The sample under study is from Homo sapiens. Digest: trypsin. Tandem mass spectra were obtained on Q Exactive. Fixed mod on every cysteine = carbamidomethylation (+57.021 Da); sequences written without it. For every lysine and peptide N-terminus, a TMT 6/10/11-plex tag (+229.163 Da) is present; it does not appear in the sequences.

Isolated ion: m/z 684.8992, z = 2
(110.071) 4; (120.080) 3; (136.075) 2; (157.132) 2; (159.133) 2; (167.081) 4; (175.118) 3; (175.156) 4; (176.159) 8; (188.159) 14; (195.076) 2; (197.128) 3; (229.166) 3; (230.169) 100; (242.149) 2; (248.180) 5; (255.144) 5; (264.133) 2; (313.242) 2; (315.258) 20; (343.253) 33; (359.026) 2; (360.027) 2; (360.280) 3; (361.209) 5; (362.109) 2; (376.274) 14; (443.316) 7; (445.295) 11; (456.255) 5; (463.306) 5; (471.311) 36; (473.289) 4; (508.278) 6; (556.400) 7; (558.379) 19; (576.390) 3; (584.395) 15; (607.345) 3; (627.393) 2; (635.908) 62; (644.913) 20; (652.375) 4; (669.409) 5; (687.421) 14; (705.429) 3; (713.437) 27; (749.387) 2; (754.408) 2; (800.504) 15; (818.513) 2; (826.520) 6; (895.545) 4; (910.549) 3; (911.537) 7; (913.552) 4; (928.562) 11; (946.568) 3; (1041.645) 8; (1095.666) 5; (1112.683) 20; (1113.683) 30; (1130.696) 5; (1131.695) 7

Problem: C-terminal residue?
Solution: It is lysine (K).

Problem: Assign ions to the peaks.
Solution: 230.169 cleaved tag, 242.149 internal-QL, 315.258 a1+, 343.253 b1+, 376.274 y1+, 443.316 a2+, 445.295 y2-H3PO4+, 471.311 b2+, 556.400 a3+, 558.379 y3-H3PO4+, 584.395 b3+, 635.908 parent-H3PO4++, 687.421 y4-H3PO4+, 713.437 b4+, 800.504 y5-H3PO4+, 826.520 b5+, 895.545 b6-H3PO4+, 928.562 y6-H3PO4+

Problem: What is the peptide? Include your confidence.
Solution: LQLELS(ph)K [very high, 99%]

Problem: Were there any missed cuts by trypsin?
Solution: It has none.

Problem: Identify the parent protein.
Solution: Prelamin-A/C (LMNA, P02545), residues 102 to 108; the same sequence is also encoded elsewhere (other genes: 1).

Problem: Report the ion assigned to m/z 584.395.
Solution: The ion b3+ accounts for m/z 584.395: the first 3 residues (LQL), charge 1+.

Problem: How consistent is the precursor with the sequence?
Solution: Taking 684.8988 as the calculated m/z, the error equals +0.5 ppm.